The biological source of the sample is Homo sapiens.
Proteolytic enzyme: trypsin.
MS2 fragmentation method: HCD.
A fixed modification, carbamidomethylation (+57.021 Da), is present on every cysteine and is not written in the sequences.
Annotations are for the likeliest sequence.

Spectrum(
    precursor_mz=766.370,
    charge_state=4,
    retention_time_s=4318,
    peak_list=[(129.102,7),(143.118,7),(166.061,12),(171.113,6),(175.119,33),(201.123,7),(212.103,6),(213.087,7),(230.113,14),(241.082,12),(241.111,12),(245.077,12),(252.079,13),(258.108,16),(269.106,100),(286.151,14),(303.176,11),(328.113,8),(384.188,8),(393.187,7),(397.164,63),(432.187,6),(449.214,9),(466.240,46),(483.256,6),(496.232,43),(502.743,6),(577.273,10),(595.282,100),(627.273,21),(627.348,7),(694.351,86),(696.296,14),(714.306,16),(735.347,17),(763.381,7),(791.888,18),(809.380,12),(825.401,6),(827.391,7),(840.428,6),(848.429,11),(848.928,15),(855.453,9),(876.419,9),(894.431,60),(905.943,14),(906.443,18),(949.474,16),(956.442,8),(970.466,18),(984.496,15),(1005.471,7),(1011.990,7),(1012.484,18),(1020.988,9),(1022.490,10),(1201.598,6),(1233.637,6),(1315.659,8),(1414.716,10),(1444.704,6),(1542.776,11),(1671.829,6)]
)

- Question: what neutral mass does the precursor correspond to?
  From (m/z − 1.00728) × 4 we get 3061.451 Da.

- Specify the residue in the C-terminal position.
  R, arginine.

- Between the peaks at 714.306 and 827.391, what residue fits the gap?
  The residue matching the gap of 113.085 is leucine or isoleucine (L/I), residue mass 113.084.

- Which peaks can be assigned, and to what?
  175.119: y1 +R
303.176: y2 +Q
466.240: y3 +Y
595.282: y4 +E
694.351: y5 +V
894.431: y7 +EA
1022.490: y8 +Q
269.106: b2 +MH
397.164: b3 +Q
496.232: b4 +V
627.273: b5 +M
714.306: b6 +S
827.391: b7 +I
735.347: b12 2+
791.888: b13 2+ +I
848.429: b14 2+ +L
905.943: b15 2+ +D
970.466: b16 2+ +E
1020.988: b17 2+ +T
286.151: y2-NH3
449.214: y3-NH3
577.273: y4-H2O
876.419: y7-H2O
1005.471: y8-NH3
502.743: y8-H2O 2+
696.296: b6-H2O
809.380: b7-H2O
1011.990: b17-H2O 2+
1012.484: b17-NH3 2+
241.111: a2
143.118: internal AV-CO
171.113: internal AV
201.123: internal SI
212.103: internal TQ-H2O
230.113: internal TQ
245.077: internal DE
258.108: internal QE
848.928: b14 2+ isotope
906.443: b15 2+ isotope

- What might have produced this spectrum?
  MHQVMSIEEVERILDETQEAVEYQR
Reliability: near certain
Lower-ranked matches: none in contention

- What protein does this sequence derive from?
  Charged multivesicular body protein 6 (CHMP6, Q96FZ7), residues 114 to 138.

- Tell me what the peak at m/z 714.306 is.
  You are looking at b6 at m/z 714.306, which corresponds to the first 6 residues (MHQVMS), charge 1+.

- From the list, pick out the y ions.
  y1, y2, y3, y4, y5, y7 and y8.

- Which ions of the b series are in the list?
  b2, b3, b4, b5, b6, b7, b12, b13, b14, b15, b16 and b17.